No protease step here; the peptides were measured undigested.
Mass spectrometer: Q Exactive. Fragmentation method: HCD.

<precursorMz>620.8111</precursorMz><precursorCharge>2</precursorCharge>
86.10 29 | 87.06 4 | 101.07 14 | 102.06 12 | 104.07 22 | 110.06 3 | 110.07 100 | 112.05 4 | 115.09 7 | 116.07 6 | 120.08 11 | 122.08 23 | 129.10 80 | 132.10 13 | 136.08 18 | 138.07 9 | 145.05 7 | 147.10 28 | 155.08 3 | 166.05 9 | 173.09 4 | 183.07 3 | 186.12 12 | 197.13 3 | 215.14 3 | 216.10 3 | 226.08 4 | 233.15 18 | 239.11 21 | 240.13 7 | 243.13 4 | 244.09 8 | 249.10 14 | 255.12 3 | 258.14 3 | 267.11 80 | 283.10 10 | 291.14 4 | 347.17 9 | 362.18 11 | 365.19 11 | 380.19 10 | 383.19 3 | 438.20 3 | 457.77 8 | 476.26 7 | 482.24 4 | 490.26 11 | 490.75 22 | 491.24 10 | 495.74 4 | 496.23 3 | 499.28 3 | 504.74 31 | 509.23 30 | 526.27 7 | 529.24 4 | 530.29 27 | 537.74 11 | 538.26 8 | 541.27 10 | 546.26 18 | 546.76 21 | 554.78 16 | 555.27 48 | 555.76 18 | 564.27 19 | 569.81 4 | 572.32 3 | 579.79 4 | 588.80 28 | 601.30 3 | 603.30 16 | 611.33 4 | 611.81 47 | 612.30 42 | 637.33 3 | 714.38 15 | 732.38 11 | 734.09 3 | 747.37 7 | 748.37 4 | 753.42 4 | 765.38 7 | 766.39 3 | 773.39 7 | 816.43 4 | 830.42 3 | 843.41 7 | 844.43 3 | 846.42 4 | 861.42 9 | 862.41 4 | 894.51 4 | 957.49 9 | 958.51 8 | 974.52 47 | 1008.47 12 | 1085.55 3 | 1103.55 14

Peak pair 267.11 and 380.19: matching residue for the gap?
Spacing 113.08 -> leucine or isoleucine (L/I), residue mass 113.08.

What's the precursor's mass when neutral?
Computed: 1239.608 Da. Method: (m/z − 1.00728) × 2.

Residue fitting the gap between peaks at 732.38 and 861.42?
Delta = 129.04; match: glutamate (E) (residue mass 129.04).

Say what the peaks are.
y1 +L at 132.10, y2 +T at 233.15, y6 at 732.38, y7 +E at 861.42, y8 +L at 974.52, y9 +E at 1103.55, b2 +HE at 267.11, b3 +L at 380.19, b4 +E at 509.23, b5 +K at 637.33, b6 +Q at 765.38, b6(2+) at 383.19, b8 +NE at 1008.47, b8(2+) at 504.74, b9(2+) +T at 555.27, y2-H2O at 215.14, y6-H2O at 714.38, y7-H2O at 843.41, y8-NH3 at 957.49, y9-H2O at 1085.55, b2-H2O at 249.10, b3-H2O at 362.18, b6-H2O at 747.37, b6-NH3 at 748.37, b7-NH3 at 862.41, b8-H2O(2+) at 495.74, b8-NH3(2+) at 496.23, b9-H2O(2+) at 546.26, b9-NH3(2+) at 546.76, a2 at 239.11, precursor-H2O(2+) at 611.81, precursor-NH3(2+) at 612.30, NE-CO internal at 216.10, NE-H2O internal at 226.08, EK-H2O internal at 240.13, EL internal at 243.13, NE internal at 244.09, EK internal at 258.14, LEKQ internal at 499.28, L/I immonium at 86.10, N immonium at 87.06, Q immonium at 101.07, E immonium at 102.06, H immonium at 110.07

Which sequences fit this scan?
1. HELEKQNETL: confident

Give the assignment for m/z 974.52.
m/z 974.52 corresponds to y8, i.e. the last 8 residues (LEKQNETL), charge 1+.

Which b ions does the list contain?
b2, b3, b4, b5, b6, b8 and b9.